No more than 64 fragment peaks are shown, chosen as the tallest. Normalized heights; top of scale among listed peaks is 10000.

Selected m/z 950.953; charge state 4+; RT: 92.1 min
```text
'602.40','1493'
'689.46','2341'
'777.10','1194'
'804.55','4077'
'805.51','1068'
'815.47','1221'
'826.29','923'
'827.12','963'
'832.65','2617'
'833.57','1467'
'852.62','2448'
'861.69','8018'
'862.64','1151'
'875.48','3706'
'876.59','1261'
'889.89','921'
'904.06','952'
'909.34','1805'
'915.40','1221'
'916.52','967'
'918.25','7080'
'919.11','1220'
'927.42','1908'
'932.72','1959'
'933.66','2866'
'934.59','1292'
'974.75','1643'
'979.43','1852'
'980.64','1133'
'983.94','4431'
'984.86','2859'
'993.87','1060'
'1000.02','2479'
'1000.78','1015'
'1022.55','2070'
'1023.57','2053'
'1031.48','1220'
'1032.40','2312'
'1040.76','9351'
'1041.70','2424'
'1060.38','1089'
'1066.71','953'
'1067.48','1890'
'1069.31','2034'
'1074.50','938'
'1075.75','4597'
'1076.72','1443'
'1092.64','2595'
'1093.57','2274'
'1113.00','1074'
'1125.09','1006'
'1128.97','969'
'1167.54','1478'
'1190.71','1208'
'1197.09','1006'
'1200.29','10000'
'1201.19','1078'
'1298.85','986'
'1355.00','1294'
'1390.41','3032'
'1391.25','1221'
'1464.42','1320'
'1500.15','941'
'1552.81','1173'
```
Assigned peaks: 602.40 = y6; 689.46 = y7; 804.55 = y8; 875.48 = y9; 1022.55 = y10; 1093.57 = y11; 861.69 = y17 2+; 918.25 = y18 2+; 974.75 = y19 2+; 1032.40 = y20 2+; 1075.75 = y21 2+; 1125.09 = y22 2+; 1092.64 = b10; 1552.81 = b14; 983.94 = b18 2+; 1040.76 = b19 2+; 1069.31 = b20 2+; 1390.41 = b26 2+; 815.47 = b8-NH3; 1355.00 = b25 2+ or y26 2+; 805.51 = y8 iso1; 876.59 = y9 iso1
Likeliest peptide: DVFGNVEAFLDSEEVSDLIGSELELAFADSPSDVGK
ID confidence: 90%
Mods: none; Calculated mass: 3799.7840 Da; Explained intensity: 49%; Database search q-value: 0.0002; Protein: Vitamin B12-dependent ribonucleotide reductase (JK351_13515, A0A8T5CFG5); Taxon: Haloferax volcanii; Order not fixed by the main ion series: D1-L10, D11-E14, S21-L25, P31-K36

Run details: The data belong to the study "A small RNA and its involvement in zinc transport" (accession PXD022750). Species of origin: Haloferax volcanii. Conditions of this sample: strain: H66; genotype: wild type; material: cells; extract: cytosolic fraction; medium: Hv-Ca medium with uracil; time: exponential phase (OD650 0.6-0.74). Enzymatic digestion was performed using trypsin. Tandem mass spectra were obtained on LTQ Orbitrap Velos by means of CID fragmentation. Fragment masses are of low resolution, good to about 0.5 m/z.